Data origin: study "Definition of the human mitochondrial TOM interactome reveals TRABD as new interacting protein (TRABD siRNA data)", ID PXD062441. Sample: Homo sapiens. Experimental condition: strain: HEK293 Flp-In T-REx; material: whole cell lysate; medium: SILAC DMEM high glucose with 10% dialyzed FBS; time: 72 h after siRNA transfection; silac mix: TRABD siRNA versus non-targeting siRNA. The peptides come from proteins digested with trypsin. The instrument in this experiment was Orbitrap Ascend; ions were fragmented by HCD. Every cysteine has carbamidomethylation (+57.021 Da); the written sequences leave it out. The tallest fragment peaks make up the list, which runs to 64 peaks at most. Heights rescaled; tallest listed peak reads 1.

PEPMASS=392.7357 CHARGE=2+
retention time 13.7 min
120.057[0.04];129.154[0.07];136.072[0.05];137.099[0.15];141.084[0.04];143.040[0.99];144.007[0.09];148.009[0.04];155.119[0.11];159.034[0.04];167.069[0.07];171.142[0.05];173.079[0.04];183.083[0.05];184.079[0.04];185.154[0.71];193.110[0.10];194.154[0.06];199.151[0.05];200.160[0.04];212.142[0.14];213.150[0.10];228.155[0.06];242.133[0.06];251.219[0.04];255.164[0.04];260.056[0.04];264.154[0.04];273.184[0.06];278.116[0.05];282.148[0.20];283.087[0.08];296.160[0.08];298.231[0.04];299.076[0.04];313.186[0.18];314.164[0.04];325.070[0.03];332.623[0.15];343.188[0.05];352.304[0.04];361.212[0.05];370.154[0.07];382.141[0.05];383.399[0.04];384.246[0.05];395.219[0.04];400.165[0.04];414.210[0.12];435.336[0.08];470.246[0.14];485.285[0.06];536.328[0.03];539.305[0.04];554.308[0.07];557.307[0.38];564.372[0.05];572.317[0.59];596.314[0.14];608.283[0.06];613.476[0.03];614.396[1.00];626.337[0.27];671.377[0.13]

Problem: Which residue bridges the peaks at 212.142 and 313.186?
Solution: Subtraction gives 101.044, which matches the residue mass of threonine (T) (101.048).

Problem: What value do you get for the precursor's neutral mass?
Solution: 783.457 Da, the result of (m/z minus 1.00728) times 2.

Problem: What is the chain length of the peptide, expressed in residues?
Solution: Residues: 8.

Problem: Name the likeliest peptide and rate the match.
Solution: LVSATTGK(+8.01) (prob. 99%)

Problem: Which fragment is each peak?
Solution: 212.142 is y2, 213.150 is b2, 296.160 is y3-NH3, 313.186 is y3, 485.285 is y5, 554.308 is y6-H2O, 572.317 is y6, 671.377 is y7

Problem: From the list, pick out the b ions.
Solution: b2.

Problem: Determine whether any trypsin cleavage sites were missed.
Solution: No site was missed.